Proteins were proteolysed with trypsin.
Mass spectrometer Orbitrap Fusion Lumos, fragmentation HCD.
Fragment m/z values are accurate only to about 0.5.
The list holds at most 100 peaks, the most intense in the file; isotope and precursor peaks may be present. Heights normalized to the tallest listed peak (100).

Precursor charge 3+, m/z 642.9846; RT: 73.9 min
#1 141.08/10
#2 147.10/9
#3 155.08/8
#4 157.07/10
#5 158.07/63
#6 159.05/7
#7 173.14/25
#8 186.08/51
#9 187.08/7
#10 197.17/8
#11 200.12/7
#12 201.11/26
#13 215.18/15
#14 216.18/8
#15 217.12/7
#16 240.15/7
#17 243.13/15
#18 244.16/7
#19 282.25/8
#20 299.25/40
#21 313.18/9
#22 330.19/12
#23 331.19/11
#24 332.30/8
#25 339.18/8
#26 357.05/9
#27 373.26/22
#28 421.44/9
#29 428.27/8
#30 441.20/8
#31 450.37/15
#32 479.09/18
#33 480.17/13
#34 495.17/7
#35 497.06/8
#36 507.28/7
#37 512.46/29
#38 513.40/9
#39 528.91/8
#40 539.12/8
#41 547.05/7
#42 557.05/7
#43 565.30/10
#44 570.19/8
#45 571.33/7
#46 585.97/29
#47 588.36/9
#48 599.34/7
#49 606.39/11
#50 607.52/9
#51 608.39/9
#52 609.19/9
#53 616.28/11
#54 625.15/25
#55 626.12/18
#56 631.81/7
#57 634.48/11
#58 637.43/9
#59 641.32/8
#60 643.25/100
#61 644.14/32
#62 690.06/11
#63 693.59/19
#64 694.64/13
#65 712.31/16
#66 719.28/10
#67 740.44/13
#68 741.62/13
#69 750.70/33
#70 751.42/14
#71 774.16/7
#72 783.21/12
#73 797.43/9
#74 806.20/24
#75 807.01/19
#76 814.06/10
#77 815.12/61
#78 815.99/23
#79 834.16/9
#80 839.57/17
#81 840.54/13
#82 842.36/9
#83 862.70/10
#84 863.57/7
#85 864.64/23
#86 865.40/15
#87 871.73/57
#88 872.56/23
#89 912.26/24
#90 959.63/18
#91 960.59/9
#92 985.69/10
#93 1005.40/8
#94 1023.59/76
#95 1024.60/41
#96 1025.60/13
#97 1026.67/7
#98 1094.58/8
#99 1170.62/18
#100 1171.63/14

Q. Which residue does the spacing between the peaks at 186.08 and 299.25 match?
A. Gap: 113.17 | Match: leucine or isoleucine (L/I) | Residue mass: 113.08

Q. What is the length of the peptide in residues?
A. Length: 16 residues.

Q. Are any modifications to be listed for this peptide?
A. Yes. Modification(s): oxidation on M12.

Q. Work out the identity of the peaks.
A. y1 +K at 147.10, y3 +FR at 450.37, y4 +D at 565.30, y5 +M(ox) at 712.31, y8 +PTI at 1023.59, y8²⁺ at 512.46, y9 +F at 1170.62, y9²⁺ at 585.97, y11²⁺ +SQ at 693.59, y12²⁺ +N at 750.70, y13²⁺ +E at 815.12, y14²⁺ +L at 871.73, b2 +NA at 186.08, b3 +L at 299.25, b4 +E at 428.27, a2 at 158.07, y8 13C at 1024.60, y9 13C at 1171.63

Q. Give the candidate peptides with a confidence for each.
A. NALENSQFPTIM(ox)DFRK
Match confidence: near certain

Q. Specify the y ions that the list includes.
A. y1, y3, y4, y5, y8, y9, y11, y12, y13 and y14.

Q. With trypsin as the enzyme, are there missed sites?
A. Missed cleavages: 1; C-terminal to R15.

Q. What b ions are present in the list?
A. b2, b3 and b4.

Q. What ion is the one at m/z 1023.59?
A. m/z 1023.59 = y8; the last 8 residues (PTIMDFRK), charge 1+.